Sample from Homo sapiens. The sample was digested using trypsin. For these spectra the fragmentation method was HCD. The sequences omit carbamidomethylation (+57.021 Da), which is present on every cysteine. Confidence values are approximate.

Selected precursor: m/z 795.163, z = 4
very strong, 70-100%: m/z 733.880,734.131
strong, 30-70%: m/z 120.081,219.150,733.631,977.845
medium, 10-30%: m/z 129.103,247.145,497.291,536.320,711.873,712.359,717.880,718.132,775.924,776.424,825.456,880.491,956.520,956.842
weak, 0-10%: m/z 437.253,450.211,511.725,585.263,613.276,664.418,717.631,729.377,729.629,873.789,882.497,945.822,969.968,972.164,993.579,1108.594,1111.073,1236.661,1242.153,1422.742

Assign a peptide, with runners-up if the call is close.
FVPSQHYVYM[Oxidation]FLVKWQDLSEKVVYR
Confidence: 0.99
Close rivals: none

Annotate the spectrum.
120.081 -> imm F, 219.150 -> a2, 247.145 -> b2, 437.253 -> y3, 450.211 -> internal PSQH, 497.291 -> y8++, 536.320 -> y4, 613.276 -> internal PSQHY, 664.418 -> y5, 711.873 -> y11++, 733.631 -> y23++++, 733.880 -> y23++++ 13C, 734.131 -> y23++++ 13C2, 775.924 -> y12++, 776.424 -> y12++ 13C, 825.456 -> y13++, 873.789 -> y20+++, 880.491 -> y7, 977.845 -> y23+++, 993.579 -> y8, 1108.594 -> y9, 1236.661 -> y10, 1422.742 -> y11